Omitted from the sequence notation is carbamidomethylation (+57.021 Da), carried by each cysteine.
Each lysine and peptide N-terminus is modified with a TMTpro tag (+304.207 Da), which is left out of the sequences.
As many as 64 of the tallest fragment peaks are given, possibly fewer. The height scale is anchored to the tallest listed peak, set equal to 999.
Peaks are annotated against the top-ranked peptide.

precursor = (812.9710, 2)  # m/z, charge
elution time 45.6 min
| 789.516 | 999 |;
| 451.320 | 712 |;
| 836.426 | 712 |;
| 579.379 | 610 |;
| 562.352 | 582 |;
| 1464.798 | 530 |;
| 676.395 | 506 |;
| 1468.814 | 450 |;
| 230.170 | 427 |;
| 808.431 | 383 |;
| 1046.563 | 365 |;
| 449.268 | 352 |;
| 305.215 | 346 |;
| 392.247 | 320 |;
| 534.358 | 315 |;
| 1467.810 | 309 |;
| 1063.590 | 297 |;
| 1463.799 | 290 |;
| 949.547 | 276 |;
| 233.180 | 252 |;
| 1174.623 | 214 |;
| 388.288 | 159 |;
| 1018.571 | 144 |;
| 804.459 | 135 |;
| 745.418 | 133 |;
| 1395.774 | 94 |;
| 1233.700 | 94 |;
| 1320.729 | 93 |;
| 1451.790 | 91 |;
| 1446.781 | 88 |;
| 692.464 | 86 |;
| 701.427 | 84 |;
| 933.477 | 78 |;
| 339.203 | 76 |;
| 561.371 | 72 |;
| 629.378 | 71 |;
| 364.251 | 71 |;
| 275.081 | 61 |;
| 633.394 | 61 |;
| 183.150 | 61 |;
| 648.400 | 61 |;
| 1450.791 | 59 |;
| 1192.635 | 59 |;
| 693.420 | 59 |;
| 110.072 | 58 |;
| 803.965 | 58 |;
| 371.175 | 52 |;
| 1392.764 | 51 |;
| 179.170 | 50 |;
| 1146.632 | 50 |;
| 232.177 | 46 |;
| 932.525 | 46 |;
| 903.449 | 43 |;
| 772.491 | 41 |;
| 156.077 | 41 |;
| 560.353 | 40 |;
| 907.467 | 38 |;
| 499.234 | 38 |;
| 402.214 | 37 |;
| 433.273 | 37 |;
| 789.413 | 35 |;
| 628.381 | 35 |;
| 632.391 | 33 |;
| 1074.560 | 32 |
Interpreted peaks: 275.081: internal NC, 305.215: whole tag, 339.203: internal PIQ, 364.251: a1, 371.175: internal CPI, 392.247: b1, 449.268: b2, 451.320: y1, 499.234: internal CPIQ, 534.358: a3, 561.371: y2-H2O, 562.352: b3, 579.379: y2, 648.400: a4, 676.395: b4, 692.464: y3, 772.491: y4-NH3, 789.516: y4, 803.965: precursor-H2O++, 804.459: precursor-NH3++, 808.431: a5, 836.426: b5, 932.525: y5-NH3, 933.477: b6, 949.547: y5, 1018.571: a7, 1046.563: b7, 1063.590: y6, 1146.632: a8, 1174.623: b8, 1233.700: y8
Leading candidate: SGINCPIQK (confidence 0.99)
PTMs: only the fixed ones | Monoisotopic mass: 1623.9264 Da | Error: +0.7 ppm | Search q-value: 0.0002 | From protein: NPC intracellular cholesterol transporter 2 (NPC2, P61916) | Position in protein: 95-103 | Organism: Homo sapiens

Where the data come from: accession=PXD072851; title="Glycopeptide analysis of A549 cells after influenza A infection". The sample: organism: Homo sapiens; influenza A virus; strain: A549; material: cells; fraction: F13. Enzyme: trypsin. Tandem mass spectra were obtained by HCD.